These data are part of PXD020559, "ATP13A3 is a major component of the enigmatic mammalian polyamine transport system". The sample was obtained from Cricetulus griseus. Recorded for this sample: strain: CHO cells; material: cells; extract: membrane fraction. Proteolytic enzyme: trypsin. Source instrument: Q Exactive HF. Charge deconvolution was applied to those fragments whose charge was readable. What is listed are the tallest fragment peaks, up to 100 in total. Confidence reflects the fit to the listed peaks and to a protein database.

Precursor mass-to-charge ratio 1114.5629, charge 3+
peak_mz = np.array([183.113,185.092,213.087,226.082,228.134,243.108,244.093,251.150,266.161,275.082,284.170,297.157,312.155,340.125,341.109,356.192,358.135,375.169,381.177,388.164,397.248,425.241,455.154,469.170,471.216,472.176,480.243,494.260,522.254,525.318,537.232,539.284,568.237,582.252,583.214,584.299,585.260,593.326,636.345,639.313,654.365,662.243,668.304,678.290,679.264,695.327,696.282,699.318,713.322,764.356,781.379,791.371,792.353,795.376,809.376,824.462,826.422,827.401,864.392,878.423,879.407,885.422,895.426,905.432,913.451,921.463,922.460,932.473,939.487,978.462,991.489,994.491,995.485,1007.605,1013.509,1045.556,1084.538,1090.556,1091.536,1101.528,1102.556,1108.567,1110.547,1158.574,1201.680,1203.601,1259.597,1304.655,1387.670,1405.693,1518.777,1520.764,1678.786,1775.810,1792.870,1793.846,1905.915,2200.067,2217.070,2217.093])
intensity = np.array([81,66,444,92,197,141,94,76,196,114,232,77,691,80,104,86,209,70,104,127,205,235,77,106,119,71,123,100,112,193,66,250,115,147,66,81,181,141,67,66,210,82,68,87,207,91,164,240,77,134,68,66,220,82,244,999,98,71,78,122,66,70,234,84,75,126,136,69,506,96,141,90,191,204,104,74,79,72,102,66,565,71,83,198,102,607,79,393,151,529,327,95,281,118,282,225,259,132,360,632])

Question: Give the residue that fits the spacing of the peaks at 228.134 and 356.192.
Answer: The step is 128.058; glutamine (Q) has residue mass 128.059 and matches it.

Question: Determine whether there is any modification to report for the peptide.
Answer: Yes. Reportable: carbamidomethylation on C16.

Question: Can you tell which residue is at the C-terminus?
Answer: Lysine, K.

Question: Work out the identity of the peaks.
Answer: 284.17 is y2 | 397.25 is y3 | 525.32 is y4 | 654.37 is y5 | 824.46 is y7 | 1102.56 is y9 | 1203.60 is y10 | 1304.66 is y11 | 1405.69 is y12 | 1518.78 is y13 | 1678.79 is y14 | 1792.87 is y15 | 1905.92 is y16 | 2217.09 is y19 | 1158.57 is y20²⁺ | 228.13 is b2 | 356.19 is b3 | 585.26 is b5 | 713.32 is b6 | 826.42 is b7 | 939.49 is b8 | 266.16 is y2-H2O | 636.35 is y5-H2O | 1084.54 is y9-H2O | 1387.67 is y12-H2O | 1775.81 is y15-NH3 | 994.49 is y17-NH3²⁺ | 2200.07 is y19-NH3 | 568.24 is b5-NH3 | 696.28 is b6-NH3 | 809.38 is b7-NH3 | 921.46 is b8-H2O | 922.46 is b8-NH3 | 1108.57 is parent-H2O³⁺ | 185.09 is int(PD-CO) | 213.09 is int(PD) | 243.11 is int(NQ) | 244.09 is int(DQ) | 251.15 is int(LH) | 275.08 is int(NC[Carbamidomethyl]) | 312.16 is int(VPD) | 358.14 is int(QND) | 375.17 is int(C[Carbamidomethyl]LT) | 388.16 is int(INC[Carbamidomethyl]) | 425.24 is int(PDVI) | 471.22 is int(NDQL) | 472.18 is int(NQND) | 539.28 is int(PDVIN)

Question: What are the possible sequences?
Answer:
1. LNQNDQLLSVPDVINC[Carbamidomethyl]LTTTYDGLEQLHK (confident)

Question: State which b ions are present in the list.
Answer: b2, b3, b5, b6, b7 and b8.

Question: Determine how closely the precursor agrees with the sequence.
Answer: The calculated m/z is 1114.5609, so the error is +1.8 ppm.

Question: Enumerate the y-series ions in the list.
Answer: y2, y3, y4, y5, y7, y9, y10, y11, y12, y13, y14, y15, y16, y19 and y20.

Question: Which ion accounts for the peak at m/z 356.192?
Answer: m/z 356.192, ion b3, the first 3 residues (LNQ), charge 1+.